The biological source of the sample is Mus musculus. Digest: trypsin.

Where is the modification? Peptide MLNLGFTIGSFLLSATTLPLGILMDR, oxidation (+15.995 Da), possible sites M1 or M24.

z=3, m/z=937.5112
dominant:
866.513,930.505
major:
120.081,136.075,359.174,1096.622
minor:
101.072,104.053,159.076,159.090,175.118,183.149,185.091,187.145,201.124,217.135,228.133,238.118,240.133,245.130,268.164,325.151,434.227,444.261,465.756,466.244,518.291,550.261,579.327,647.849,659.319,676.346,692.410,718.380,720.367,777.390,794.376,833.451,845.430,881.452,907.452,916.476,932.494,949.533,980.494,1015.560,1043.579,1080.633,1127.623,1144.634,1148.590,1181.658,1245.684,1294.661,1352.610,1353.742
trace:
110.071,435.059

The position is M24, as in MLNLGFTIGSFLLSATTLPLGILM[Oxidation]DR. A fit to b3 at 359.174, y6 at 720.367 and y8 at 930.505 is obtained with M24 and not with M1.

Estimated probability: 99%
Ions assigned: {"imm. M": 104.05, "imm. F": 120.08, "int(SA)": 159.08, "y1": 175.12, "int(LS)": 201.12, "a2": 217.14, "int(LN)": 228.13, "b2": 245.13, "int(PLG)": 268.16, "b3": 359.17, "y8^2+": 465.76, "y4": 550.26, "b6-NH3": 659.32, "b6": 676.35, "y6": 720.37, "b7": 777.39, "y7": 833.45, "y8": 930.51, "y9": 1043.58, "y10-CH4SO": 1080.63, "y10": 1144.63, "y11": 1245.68}